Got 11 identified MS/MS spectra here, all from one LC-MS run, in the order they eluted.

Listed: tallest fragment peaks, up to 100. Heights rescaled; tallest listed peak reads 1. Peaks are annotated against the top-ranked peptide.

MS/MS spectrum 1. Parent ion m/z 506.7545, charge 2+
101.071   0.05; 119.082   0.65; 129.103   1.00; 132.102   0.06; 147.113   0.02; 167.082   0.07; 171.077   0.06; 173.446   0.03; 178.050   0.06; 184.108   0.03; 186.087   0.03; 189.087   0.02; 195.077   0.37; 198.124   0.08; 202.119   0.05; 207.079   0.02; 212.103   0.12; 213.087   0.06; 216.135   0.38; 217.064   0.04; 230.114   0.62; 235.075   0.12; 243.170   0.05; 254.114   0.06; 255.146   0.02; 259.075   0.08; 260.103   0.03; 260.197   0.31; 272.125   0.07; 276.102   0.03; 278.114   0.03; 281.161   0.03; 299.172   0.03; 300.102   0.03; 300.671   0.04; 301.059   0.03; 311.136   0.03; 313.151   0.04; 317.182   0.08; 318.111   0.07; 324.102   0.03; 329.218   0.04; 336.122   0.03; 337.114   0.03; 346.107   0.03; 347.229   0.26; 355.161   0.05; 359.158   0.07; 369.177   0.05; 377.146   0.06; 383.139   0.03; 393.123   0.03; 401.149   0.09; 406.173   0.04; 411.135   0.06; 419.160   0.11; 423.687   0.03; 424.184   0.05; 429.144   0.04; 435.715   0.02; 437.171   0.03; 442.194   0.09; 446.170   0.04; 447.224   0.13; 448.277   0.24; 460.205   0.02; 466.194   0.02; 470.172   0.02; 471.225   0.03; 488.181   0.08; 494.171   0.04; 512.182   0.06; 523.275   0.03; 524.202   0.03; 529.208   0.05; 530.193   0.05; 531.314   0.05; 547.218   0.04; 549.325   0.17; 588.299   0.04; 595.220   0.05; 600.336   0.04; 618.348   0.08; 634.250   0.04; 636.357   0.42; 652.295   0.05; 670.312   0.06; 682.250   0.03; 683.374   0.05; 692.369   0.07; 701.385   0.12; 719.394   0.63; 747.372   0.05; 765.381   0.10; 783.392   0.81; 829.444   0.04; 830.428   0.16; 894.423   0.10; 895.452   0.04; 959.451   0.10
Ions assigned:
101.071: imm. Q
132.102: y1
202.119: a2
212.103: b2-18
213.087: b2-17
230.114: b2
243.170: y2-17
260.197: y2
299.172: int TSK-18
313.151: b3-64
317.182: int TSK
318.111: int M[Oxidation]ST-18
329.218: y3-18
336.122: int M[Oxidation]ST
347.229: y3
377.146: b3
437.171: int M[Oxidation]STT
446.170: b4-18
447.224: y8-18^2
448.277: y4
531.314: y5-18
547.218: b5-18
549.325: y5
618.348: y6-18
636.357: y6
719.394: y7-64
765.381: y7-18
783.392: y7
894.423: y8-17
Candidate: TQM[Oxidation]STTSKL
Confidence in the match: 99%
Elemental formula: C40H73N11O17S | Share of listed intensity explained: 46% | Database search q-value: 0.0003 | Species: Homo sapiens | Neutral mass: 1011.494 Da

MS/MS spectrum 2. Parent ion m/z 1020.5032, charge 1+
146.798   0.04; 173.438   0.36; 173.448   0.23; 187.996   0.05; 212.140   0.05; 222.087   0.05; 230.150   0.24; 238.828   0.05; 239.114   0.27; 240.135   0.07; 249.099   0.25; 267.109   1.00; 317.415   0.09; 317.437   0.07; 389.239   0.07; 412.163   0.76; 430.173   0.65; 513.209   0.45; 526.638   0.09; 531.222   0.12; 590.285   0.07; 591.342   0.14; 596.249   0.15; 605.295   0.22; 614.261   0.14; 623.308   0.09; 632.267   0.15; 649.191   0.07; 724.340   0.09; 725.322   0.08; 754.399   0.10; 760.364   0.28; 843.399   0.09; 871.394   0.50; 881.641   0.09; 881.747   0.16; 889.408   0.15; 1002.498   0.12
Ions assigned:
212.140: int TK-18
230.150: int TK
239.114: a2
267.109: b2
389.239: y3
430.173: b3
513.209: b4-18
531.222: b4
591.342: y5
614.261: b5-18
632.267: b5
754.399: y6
760.364: b6
871.394: b7-18
889.408: b7
1002.498: p-18
Candidate: HEYTTKEI
Confidence in the match: 99%
Elemental formula: C45H69N11O16 | Share of listed intensity explained: 58% | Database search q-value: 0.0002 | Species: Homo sapiens | Neutral mass: 1019.496 Da

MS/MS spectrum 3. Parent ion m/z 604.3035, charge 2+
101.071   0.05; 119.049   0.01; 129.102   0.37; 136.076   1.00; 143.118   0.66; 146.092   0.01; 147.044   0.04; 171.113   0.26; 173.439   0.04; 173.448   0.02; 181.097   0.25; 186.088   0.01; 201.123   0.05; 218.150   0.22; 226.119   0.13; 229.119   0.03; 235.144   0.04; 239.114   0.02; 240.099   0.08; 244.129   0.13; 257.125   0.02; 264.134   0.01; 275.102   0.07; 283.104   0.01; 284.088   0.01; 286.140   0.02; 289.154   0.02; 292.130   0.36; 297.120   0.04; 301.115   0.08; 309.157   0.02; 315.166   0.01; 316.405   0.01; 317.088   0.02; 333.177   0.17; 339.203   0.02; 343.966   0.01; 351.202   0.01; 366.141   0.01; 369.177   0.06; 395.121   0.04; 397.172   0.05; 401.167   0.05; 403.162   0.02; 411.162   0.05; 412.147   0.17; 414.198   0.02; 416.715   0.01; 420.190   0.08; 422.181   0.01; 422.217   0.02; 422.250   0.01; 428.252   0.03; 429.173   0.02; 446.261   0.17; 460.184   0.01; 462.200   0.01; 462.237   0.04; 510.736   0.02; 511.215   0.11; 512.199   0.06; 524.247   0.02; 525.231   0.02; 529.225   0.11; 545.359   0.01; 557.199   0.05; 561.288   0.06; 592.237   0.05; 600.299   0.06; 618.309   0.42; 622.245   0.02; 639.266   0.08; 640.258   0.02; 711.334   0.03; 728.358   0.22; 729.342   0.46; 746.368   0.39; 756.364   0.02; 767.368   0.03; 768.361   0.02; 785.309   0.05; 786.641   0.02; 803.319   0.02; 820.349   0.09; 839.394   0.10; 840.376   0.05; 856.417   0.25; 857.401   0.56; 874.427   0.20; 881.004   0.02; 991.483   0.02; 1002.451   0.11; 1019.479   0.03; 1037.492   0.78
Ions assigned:
101.071: imm. Q
136.076: imm. Y
143.118: a2
171.113: b2
186.088: int QG
201.123: y2-17
218.150: y2
229.119: int DL
244.129: int DK
257.125: int QQ
264.134: int YQ-28
286.140: int GDL
292.130: int YQ
301.115: int QGD
315.166: y3-18
333.177: y3
401.167: int GDLD
414.198: int QGDL
420.190: int YQQ
428.252: y4-18
429.173: int QQGD
446.261: y4
462.237: b4
510.736: y9-17^2
561.288: y5
600.299: y6-18
618.309: y6
728.358: y7-18
729.342: y7-17
746.368: y7
856.417: y8-18
874.427: y8
1019.479: y9-18
1037.492: y9
Candidate: AVYQQGDLDKA
Confidence in the match: 99%
Elemental formula: C52H82N14O19 | Share of listed intensity explained: 65% | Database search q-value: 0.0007 | Species: Homo sapiens | Neutral mass: 1206.592 Da

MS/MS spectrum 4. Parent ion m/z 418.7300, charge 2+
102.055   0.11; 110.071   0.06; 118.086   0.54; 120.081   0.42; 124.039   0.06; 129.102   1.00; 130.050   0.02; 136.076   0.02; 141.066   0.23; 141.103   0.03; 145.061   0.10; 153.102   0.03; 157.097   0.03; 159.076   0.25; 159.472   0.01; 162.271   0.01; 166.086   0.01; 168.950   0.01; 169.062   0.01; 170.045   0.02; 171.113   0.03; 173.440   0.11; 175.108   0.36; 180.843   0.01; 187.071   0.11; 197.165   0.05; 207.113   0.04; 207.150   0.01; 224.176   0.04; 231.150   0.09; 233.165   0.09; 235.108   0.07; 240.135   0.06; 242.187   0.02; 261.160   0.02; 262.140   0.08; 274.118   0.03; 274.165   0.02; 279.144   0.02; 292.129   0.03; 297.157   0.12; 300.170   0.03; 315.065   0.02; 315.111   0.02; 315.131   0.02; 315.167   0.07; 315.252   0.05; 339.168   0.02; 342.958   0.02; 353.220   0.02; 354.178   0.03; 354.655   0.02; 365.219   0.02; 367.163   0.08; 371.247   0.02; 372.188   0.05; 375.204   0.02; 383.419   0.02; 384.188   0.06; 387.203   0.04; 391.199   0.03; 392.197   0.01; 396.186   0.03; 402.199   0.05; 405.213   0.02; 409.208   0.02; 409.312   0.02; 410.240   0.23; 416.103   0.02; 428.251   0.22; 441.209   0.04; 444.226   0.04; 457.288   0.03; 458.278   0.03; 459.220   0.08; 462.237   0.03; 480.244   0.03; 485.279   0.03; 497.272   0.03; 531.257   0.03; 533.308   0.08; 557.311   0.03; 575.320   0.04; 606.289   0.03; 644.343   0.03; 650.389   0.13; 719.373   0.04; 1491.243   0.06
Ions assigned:
102.055: imm. E
118.086: y1
120.081: imm. F
145.061: int SG
157.097: y2-18
159.076: a2
169.062: b2-18
175.108: y2
187.071: b2
207.113: int FS-28
233.165: int LF-28
235.108: int FS
242.187: int KL
261.160: int LF
262.140: y3
274.118: int FSG-18
292.129: int FSG
297.157: b3-18
315.167: b3
391.199: y4-18
405.213: int LFSG
409.208: y4
410.240: b4-18
428.251: b4
557.311: b5-18
575.320: b5
644.343: b6-18
650.389: y6
719.373: b7
Candidate: GEKLFSGV
Confidence in the match: 99%
Elemental formula: C38H61N9O12 | Share of listed intensity explained: 51% | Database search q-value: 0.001 | Species: Homo sapiens | Neutral mass: 835.445 Da

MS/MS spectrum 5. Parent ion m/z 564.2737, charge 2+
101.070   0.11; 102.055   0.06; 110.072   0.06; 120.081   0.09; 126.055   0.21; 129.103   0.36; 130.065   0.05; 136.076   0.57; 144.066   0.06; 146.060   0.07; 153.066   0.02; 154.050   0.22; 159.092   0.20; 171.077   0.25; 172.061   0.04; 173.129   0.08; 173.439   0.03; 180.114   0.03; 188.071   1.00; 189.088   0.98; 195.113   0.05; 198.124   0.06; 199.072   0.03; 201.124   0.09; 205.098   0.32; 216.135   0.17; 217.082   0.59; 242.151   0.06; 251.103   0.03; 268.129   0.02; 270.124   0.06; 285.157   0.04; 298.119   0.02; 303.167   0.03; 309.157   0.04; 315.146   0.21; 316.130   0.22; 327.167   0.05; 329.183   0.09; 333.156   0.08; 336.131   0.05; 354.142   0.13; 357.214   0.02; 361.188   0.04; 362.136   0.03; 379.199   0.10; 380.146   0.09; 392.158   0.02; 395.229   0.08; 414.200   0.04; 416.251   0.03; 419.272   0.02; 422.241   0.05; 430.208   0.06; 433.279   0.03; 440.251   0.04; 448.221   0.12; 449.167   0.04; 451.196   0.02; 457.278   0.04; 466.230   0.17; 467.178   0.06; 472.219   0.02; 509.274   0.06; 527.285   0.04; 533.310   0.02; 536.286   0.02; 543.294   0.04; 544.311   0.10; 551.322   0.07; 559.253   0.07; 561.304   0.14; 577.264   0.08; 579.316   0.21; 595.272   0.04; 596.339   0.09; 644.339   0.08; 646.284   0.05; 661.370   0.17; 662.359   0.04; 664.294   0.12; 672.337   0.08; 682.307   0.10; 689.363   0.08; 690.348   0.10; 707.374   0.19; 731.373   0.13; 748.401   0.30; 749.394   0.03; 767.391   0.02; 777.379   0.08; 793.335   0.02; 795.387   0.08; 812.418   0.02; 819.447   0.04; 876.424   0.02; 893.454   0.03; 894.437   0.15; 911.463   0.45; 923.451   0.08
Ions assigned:
101.070: imm. Q
102.055: imm. E
136.076: imm. Y
159.092: imm. W
173.129: int SL-28
189.088: a2
198.124: int SK-18
199.072: b2-18
201.124: int SL
205.098: y1
216.135: int SK
217.082: b2
242.151: int LQ
251.103: int YS
285.157: int SKS-18
303.167: int SKS
315.146: y2-18
316.130: y2-17
329.183: int SLQ
333.156: y2
361.188: int YSK-18
362.136: b3-18
379.199: int YSK
380.146: b3
416.251: int SKSL
449.167: b4-18
457.278: int KSLQ
466.230: int YSKS
467.178: b4
577.264: b5-18
595.272: b5
644.339: y5-17
661.370: y5
664.294: b6-18
682.307: b6
731.373: y6-17
748.401: y6
767.391: a7
777.379: b7-18
795.387: b7
893.454: y7-18
894.437: y7-17
911.463: y7
923.451: b8
Candidate: SEYSKSLQW
Confidence in the match: 99%
Elemental formula: C51H74N12O17 | Share of listed intensity explained: 57% | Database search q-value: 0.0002 | Species: Homo sapiens | Neutral mass: 1126.533 Da

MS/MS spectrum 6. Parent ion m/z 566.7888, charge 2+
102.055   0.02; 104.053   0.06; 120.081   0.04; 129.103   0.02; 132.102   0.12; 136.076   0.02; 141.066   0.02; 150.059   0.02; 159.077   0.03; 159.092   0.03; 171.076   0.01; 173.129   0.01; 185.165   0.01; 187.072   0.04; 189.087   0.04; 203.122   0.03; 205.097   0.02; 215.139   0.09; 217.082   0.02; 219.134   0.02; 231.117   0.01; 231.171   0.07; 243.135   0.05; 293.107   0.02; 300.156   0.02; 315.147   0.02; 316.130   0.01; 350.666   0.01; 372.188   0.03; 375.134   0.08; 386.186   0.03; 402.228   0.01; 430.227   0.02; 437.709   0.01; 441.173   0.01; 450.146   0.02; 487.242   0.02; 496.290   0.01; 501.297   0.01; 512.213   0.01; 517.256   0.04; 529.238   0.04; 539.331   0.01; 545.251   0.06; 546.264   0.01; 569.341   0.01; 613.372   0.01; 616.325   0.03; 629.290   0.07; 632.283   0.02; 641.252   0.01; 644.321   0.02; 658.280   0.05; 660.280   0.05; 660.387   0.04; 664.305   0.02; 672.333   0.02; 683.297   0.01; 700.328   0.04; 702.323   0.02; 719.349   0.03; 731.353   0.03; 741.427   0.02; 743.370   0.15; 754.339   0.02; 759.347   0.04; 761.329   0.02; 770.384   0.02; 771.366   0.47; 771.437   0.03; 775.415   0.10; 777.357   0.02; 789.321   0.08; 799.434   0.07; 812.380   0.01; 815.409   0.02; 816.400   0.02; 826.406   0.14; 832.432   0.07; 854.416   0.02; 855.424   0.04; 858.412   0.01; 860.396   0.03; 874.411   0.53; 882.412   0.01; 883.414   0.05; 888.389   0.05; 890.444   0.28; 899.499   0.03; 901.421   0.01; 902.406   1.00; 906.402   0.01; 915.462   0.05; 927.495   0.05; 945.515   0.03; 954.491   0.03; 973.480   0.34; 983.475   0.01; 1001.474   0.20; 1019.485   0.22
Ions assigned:
102.055: imm. E
104.053: imm. M
132.102: y1
203.122: int MV-28
215.139: a2
231.117: int MV
231.171: y2
243.135: b2
315.147: b5^2
350.666: b6^2
386.186: b7^2
430.227: int RAAM
629.290: b5
660.387: y6
672.333: a6
683.297: b6-17
700.328: b6
743.370: a7
754.339: b7-17
771.366: b7
775.415: y7
874.411: a8
890.444: y8
902.406: b8
973.480: a9
1001.474: b9
1019.485: y9
Candidate: IEDDRAAMVI
Confidence in the match: 99%
Elemental formula: C47H81N13O17S | Share of listed intensity explained: 66% | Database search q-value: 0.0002 | Species: Homo sapiens | Neutral mass: 1131.563 Da
Apparently also in the isolation window: GEILRTEQW (2+, m/z 566.30): b2 187.072, y1 205.097, b3 300.156, b5 569.341, y5 719.349, b7 799.434, y6 832.432, b8 927.495, y7 945.515

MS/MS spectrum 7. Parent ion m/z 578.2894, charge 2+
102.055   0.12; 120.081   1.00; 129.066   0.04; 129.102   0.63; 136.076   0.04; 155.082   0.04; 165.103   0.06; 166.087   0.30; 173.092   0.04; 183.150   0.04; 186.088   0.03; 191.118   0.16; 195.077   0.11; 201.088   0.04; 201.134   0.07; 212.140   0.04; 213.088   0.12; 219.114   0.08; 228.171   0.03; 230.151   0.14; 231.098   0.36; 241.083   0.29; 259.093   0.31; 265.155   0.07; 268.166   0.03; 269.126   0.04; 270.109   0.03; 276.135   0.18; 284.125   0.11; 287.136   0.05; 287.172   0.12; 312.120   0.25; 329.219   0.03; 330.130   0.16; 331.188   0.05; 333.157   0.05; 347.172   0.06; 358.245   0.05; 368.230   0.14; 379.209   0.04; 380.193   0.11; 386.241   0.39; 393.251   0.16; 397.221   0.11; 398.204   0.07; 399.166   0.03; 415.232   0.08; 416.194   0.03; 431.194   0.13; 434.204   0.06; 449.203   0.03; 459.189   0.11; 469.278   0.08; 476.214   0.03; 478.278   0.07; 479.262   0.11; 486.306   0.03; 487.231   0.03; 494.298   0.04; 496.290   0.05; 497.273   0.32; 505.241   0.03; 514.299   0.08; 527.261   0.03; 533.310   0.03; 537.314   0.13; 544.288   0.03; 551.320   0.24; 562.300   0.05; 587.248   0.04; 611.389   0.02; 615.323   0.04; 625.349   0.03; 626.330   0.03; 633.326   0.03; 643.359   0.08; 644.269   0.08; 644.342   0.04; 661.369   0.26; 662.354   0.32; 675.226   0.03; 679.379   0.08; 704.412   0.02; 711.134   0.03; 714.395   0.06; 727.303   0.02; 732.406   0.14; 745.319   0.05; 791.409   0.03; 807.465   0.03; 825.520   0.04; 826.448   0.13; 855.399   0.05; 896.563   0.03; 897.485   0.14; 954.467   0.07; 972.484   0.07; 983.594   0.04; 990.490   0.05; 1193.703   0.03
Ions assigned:
102.055: a1
120.081: imm. F
166.087: y1
173.092: int EA-28
186.088: int QG
191.118: int AF-28
201.088: int EA
212.140: int TK-18
219.114: int AF
228.171: int KV
230.151: int TK
231.098: a2
241.083: b2-18
259.093: b2
265.155: y2
269.126: int QGT-18
276.135: int FQ
287.136: int QGT
287.172: int GTK
312.120: b3-18
329.219: int TKV
330.130: b3
331.188: y6-18^2
333.157: int FQG
347.172: int AFQ
386.241: int GTKV
393.251: y3
415.232: int QGTK
434.204: int FQGT
459.189: b4-18
476.214: int EAFQ
487.231: b9-17^2
494.298: y4
533.310: y5-18
551.320: y5
587.248: b5-18
644.269: b6-18
661.369: y6-18
662.354: y6-17
679.379: y6
745.319: b7-18
826.448: y7
897.485: y8
972.484: b9-18
990.490: b9
Candidate: EEAFQGTKVF
Confidence in the match: 99%
Elemental formula: C53H78N12O17 | Share of listed intensity explained: 62% | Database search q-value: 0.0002 | Species: Homo sapiens | Neutral mass: 1154.564 Da

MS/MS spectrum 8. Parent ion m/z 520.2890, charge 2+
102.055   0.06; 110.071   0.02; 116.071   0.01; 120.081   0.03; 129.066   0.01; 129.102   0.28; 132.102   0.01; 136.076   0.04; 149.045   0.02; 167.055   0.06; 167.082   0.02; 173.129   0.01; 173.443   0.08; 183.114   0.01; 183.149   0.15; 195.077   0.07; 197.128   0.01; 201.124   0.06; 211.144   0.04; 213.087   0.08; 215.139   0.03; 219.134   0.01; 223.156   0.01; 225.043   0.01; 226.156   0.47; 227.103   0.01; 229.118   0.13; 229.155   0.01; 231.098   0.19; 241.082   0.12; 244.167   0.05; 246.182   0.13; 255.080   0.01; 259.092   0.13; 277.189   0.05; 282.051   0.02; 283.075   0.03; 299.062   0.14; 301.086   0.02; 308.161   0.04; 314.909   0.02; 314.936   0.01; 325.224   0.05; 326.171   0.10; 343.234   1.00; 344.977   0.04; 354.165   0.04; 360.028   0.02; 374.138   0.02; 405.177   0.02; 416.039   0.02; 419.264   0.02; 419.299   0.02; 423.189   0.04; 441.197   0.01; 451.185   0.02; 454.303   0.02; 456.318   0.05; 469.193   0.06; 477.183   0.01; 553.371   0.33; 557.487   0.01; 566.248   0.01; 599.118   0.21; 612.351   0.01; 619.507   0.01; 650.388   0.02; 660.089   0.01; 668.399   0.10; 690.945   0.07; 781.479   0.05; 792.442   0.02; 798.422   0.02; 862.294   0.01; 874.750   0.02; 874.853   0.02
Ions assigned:
102.055: a1
183.149: int PI-28
201.124: int ID-28
211.144: int PI
213.087: int DP
226.156: int PK
229.118: int ID
229.155: y2-17
231.098: a2
241.082: b2-18
246.182: y2
259.092: b2
277.189: y5^2
325.224: y3-18
326.171: int IDP
343.234: y3
354.165: b3-18
456.318: y4
469.193: b4-18
553.371: y5
566.248: b5-18
650.388: y6-18
668.399: y6
781.479: y7
Candidate: EEIDPIPKV
Confidence in the match: 99%
Elemental formula: C47H78N10O16 | Share of listed intensity explained: 66% | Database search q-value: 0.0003 | Species: Homo sapiens | Neutral mass: 1038.563 Da

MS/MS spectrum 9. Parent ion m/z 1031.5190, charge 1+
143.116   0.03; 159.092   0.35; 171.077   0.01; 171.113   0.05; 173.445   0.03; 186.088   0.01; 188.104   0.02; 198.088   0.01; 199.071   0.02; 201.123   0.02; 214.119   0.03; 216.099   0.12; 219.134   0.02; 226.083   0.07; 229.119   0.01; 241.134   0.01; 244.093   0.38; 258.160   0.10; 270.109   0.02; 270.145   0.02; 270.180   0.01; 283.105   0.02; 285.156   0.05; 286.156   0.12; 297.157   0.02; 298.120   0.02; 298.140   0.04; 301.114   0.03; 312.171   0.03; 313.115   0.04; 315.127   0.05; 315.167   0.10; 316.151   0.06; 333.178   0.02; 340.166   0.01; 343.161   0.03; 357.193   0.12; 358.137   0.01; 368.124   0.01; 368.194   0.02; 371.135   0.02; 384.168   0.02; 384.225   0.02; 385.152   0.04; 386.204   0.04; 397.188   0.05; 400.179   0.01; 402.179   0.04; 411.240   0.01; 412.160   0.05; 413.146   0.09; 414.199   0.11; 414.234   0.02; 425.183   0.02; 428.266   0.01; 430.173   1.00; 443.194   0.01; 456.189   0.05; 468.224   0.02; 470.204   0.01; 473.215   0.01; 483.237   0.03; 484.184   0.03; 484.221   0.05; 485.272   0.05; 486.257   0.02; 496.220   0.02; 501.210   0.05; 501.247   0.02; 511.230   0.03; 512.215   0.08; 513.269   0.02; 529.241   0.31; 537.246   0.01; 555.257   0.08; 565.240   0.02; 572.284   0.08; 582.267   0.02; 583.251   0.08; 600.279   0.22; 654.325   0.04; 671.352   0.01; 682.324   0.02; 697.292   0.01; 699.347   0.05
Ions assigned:
159.092: imm. W
171.113: int VA
201.123: y2-18
214.119: int VN
216.099: a2
219.134: y2
244.093: b2
258.160: int WV-28
270.180: int VAV
285.156: int AVN
286.156: int WV
315.167: y3-18
333.178: y3
357.193: int WVA
384.225: int VAVN
386.204: int AVNT
402.179: a3
414.234: y4-18
430.173: b3
485.272: y5-18
486.257: y5-17
501.247: a4
511.230: b4-18
512.215: b4-17
529.241: b4
572.284: a5
582.267: b5-18
583.251: b5-17
600.279: b5
671.352: a6
682.324: b6-17
699.347: b6
Candidate: NEWVAVNTV
Confidence in the match: 99%
Elemental formula: C46H70N12O15 | Share of listed intensity explained: 70% | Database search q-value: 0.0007 | Species: Homo sapiens | Neutral mass: 1030.512 Da

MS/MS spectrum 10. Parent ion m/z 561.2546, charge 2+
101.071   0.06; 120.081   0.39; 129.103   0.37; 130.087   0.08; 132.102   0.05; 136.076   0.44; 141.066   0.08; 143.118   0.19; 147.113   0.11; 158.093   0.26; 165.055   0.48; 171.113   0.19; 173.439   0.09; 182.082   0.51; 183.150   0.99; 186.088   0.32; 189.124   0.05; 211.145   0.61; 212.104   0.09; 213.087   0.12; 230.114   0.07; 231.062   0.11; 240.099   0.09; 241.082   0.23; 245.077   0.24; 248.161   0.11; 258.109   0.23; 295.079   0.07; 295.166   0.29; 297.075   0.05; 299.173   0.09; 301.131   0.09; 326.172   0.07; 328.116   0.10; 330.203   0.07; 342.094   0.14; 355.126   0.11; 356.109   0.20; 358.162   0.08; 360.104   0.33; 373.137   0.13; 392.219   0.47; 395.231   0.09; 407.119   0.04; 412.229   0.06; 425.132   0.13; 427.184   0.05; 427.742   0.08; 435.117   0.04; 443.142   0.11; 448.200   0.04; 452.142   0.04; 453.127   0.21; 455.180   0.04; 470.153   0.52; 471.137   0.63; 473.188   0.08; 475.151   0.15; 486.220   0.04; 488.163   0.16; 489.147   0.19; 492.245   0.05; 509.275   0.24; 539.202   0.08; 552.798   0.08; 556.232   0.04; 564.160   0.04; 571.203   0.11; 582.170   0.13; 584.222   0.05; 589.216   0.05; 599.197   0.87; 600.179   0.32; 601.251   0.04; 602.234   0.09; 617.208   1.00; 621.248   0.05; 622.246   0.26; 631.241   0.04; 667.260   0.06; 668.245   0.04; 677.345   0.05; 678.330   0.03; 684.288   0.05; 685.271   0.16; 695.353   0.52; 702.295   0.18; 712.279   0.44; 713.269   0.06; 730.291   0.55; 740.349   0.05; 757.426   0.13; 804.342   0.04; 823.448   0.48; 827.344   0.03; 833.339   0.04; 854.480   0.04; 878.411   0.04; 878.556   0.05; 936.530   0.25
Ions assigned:
101.071: a1
136.076: imm. Y
182.082: y1
183.150: int IP-28
211.145: int IP
230.114: a2
231.062: int DD
240.099: b2-18
241.082: b2-17
245.077: int ED
258.109: b2
295.166: y2
342.094: int EDD-18
355.126: b3-18
356.109: b3-17
358.162: int DEI
360.104: int EDD
373.137: b3
392.219: y3
470.153: b4-18
471.137: b4-17
473.188: int DDEI
488.163: b4
489.147: int EDDE
599.197: b5-18
600.179: b5-17
617.208: b5
702.295: a6
712.279: b6-18
713.269: b6-17
730.291: b6
827.344: b7
Candidate: QEDDEIPLY
Confidence in the match: 99%
Elemental formula: C49H72N10O20 | Share of listed intensity explained: 56% | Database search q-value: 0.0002 | Species: Homo sapiens | Neutral mass: 1120.495 Da

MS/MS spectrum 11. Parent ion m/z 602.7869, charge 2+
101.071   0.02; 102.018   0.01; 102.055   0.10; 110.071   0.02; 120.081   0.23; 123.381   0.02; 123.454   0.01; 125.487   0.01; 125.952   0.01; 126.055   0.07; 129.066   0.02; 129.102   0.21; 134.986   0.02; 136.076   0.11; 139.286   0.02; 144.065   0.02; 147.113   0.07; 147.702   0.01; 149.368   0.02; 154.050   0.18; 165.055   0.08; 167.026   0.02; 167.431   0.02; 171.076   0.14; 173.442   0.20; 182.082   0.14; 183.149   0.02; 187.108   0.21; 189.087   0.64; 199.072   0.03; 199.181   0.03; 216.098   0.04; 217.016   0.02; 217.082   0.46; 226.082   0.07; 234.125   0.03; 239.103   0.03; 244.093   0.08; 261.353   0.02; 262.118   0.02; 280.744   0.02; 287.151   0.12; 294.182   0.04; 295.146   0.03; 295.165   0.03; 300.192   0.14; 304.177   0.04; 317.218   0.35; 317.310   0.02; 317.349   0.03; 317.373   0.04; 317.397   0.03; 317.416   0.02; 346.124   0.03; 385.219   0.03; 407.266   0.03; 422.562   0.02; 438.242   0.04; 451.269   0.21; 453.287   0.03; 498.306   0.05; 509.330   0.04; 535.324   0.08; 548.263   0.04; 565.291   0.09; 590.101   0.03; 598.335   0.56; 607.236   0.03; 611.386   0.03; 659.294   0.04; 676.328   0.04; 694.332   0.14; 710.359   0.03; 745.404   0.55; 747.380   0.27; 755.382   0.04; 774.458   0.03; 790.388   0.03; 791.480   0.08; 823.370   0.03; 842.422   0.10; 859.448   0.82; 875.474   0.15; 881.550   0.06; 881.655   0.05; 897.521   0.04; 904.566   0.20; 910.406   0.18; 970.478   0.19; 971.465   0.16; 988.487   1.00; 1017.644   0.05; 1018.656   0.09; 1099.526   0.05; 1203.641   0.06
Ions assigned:
102.055: imm. E
120.081: imm. F
136.076: imm. Y
182.082: y1
189.087: a2
199.072: b2-18
216.098: int EN-28
217.082: b2
226.082: int EN-18
234.125: int NF-28
244.093: int EN
262.118: int NF
295.146: int FF
295.165: y2
304.177: int FR
346.124: b3
451.269: y3
565.291: int NFFR
598.335: y4
607.236: b5
745.404: y5
842.422: y6-17
859.448: y6
910.406: b7
970.478: y7-18
971.465: y7-17
988.487: y7
1099.526: y8-18
Candidate: SEENFFRIY
Confidence in the match: 99%
Elemental formula: C56H77N13O17 | Share of listed intensity explained: 59% | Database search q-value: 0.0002 | Species: Homo sapiens | Neutral mass: 1203.559 Da

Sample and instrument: This one is from Homo sapiens. Sample preparation did not include digestion with a protease. Note that the instrument was Orbitrap Fusion.